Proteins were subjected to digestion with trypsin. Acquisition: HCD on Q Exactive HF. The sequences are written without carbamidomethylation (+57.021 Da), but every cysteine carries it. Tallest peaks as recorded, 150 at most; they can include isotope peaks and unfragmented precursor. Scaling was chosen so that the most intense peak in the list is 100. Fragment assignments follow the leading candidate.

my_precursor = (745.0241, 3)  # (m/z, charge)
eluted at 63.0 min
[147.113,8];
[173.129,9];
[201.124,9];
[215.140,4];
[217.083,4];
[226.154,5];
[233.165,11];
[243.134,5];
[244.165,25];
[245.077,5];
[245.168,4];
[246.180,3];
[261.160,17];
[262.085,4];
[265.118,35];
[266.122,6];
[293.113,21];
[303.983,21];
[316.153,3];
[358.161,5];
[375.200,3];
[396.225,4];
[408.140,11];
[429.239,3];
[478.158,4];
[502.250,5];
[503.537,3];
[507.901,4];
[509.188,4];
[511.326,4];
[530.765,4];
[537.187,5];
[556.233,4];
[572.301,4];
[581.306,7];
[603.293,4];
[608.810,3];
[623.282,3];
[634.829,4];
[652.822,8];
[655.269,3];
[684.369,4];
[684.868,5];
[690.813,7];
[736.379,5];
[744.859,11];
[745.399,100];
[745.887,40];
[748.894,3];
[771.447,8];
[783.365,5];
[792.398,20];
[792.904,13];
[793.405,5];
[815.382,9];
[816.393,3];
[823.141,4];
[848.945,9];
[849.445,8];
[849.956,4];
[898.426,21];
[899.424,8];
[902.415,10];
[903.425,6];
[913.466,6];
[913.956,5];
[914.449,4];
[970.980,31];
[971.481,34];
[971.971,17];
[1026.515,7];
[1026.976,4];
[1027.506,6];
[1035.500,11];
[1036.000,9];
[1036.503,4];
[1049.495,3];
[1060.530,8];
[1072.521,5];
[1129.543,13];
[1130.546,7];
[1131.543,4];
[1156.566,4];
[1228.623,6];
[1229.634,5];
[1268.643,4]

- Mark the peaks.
  y1 147.113
y2 244.165
y5 572.301
y8 898.426
y9 1026.515
y11 1268.643
y11^2+ 634.829
y12^2+ 684.369
y13^2+ 748.894
y14^2+ 792.398
y15^2+ 848.945
y16^2+ 913.466
y17^2+ 970.980
y18^2+ 1035.500
b2 293.113
b3 408.140
b4 537.187
y2-18 226.154
y7-18 783.365
y18-17^2+ 1026.976
a2 265.118
a4 509.188
LS-28 internal 173.129
LS internal 201.124
EL-28 internal 215.140
SE internal 217.083
EL internal 243.134
ED internal 245.077
SEV internal 316.153
DEL internal 358.161
PNDQAE internal 655.269
y2 isotope 245.168
a2 isotope 266.122
y12^2+ isotope 684.868
y14^2+ isotope 792.904
y14^2+ 2nd isotope 793.405
y15^2+ isotope 849.445
y8 isotope 899.424
y17^2+ isotope 971.481
y18^2+ isotope 1036.000
y18^2+ 2nd isotope 1036.503

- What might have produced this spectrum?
  YEDELSEVLEKPNDQAEPK
Estimated confidence: high, 99%

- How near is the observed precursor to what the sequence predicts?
  Calculated m/z: 745.0217; error: +3.2 ppm.